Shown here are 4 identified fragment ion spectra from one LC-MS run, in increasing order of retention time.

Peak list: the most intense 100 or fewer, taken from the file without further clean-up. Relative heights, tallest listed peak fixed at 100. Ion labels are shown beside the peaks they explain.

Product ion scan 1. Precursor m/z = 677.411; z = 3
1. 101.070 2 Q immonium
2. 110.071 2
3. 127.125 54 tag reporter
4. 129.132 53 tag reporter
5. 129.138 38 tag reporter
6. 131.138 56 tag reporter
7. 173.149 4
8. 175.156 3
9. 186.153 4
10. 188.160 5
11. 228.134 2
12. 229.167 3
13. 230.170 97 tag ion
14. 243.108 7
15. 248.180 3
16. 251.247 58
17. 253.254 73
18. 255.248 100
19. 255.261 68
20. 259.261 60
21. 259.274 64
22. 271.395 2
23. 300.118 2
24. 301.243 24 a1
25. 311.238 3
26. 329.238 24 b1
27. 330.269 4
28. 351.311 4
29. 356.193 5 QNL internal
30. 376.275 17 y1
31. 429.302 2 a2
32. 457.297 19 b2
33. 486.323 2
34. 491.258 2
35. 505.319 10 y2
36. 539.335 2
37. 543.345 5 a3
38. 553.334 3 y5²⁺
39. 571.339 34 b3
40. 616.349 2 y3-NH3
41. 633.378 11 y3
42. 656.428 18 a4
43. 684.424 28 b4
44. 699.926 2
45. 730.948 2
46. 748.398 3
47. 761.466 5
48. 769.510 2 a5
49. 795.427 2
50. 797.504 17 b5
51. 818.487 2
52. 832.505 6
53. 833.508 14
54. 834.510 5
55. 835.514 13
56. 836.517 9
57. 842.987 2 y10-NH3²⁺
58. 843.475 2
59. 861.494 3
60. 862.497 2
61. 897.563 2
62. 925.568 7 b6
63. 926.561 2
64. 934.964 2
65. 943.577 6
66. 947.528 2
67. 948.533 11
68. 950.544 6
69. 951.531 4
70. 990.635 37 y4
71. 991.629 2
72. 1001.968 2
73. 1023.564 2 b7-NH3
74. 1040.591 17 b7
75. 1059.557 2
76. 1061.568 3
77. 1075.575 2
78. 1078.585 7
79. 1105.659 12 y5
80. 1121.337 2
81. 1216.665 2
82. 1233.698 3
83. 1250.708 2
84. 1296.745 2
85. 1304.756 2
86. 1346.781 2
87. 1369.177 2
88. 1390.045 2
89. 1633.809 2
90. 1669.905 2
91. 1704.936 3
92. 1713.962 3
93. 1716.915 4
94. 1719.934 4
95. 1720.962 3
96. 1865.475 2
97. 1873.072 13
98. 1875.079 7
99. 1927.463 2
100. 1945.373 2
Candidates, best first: {"(+229.16)-VQNLIQN(+0.98)K(+229.16)QEK(+229.16)": 0.99}
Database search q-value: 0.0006

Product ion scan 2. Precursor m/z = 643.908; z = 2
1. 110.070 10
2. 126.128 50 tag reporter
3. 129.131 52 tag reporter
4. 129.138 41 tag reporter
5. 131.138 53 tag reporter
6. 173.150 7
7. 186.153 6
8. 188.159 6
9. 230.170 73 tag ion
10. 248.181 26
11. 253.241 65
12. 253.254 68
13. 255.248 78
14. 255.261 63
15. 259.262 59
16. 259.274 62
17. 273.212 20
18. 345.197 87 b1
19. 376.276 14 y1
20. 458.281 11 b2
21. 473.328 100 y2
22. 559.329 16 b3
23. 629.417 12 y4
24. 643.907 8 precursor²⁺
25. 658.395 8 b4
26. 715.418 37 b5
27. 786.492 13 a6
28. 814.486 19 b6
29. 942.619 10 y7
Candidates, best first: {"(+229.16)-N(+0.98)LTVGVPK(+229.16)": 0.99}
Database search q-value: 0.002

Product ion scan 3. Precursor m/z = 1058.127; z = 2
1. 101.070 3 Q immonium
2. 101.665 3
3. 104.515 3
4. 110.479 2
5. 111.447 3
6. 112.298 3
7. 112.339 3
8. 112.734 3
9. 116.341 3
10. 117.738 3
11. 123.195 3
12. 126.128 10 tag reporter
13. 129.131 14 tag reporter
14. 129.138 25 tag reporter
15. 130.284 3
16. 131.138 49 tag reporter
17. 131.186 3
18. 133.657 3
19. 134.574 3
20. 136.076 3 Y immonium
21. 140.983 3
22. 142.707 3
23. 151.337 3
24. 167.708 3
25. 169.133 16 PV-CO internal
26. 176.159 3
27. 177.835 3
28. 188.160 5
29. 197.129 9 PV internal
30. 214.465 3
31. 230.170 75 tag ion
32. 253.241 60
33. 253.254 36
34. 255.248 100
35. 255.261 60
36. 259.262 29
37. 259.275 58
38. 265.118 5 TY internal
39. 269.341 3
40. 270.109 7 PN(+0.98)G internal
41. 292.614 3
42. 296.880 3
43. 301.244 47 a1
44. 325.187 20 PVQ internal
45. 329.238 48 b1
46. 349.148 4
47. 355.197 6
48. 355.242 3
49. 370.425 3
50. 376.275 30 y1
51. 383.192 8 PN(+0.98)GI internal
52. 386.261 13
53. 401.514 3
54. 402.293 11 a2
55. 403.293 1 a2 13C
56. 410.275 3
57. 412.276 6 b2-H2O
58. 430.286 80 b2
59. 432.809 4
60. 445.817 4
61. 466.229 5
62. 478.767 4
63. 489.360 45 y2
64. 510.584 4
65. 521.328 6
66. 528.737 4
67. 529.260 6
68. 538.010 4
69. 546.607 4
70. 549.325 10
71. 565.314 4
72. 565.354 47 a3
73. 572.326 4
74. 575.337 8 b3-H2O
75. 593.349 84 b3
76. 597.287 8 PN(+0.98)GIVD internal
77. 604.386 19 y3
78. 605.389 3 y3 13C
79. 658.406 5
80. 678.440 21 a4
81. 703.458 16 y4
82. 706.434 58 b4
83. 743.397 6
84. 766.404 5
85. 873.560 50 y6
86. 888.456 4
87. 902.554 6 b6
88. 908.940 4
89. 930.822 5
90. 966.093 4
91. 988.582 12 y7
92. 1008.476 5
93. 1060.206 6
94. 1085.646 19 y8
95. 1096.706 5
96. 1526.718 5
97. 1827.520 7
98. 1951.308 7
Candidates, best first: {"(+229.16)-VTYLPVQPN(+0.98)GIVDLK(+229.16)": 0.90}

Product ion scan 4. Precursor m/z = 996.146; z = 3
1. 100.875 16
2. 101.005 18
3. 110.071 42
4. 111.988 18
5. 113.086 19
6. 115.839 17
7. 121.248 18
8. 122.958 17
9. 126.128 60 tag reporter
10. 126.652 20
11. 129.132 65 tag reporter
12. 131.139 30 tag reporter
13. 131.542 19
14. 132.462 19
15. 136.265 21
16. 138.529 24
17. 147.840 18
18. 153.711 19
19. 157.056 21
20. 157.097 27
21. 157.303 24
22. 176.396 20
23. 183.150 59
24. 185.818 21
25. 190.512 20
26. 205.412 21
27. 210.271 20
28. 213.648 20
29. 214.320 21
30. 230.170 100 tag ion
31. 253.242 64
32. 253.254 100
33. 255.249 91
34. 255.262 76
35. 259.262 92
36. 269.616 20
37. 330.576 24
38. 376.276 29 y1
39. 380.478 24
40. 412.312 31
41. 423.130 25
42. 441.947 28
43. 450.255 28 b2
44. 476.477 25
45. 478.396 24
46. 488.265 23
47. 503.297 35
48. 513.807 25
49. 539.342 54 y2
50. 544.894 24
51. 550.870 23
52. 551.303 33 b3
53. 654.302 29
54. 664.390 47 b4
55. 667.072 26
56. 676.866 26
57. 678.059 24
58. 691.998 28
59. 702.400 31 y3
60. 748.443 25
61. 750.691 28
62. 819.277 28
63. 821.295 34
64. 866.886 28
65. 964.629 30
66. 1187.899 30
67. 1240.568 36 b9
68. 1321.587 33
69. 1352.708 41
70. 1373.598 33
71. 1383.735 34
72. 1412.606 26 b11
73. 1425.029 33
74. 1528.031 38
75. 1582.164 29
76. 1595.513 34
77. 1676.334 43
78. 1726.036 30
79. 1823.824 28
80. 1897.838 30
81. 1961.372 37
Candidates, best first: {"(+229.16)-GYTLTC(+57.02)EADGDPSPLYEWYYK(+229.16)": 0.85}
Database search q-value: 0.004 | Peptide ends: one end was not made by the enzyme

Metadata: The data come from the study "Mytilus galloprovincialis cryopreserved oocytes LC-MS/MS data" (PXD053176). The sample analysed here came from Mytilus galloprovincialis. The study tests how two cryoprotectants, dimethyl sulfoxide and ethylene glycol, affect Mediterranean mussel oocytes, either alone with flash freezing or followed by monitored slow freezing, against seawater controls. Oocytes from four females were split into five treatments. The 20 samples were TMT-labelled and pooled, so each run holds a mix of conditions. Recorded for this sample: material: oocytes; multiplexed conditions: seawater control, DMSO 1.5 M, ethylene glycol 1.5 M, each cryoprotectant with flash freezing or monitored slow freezing; fraction: 5. Proteins were cut into peptides with trypsin. Source instrument: LTQ Orbitrap Elite.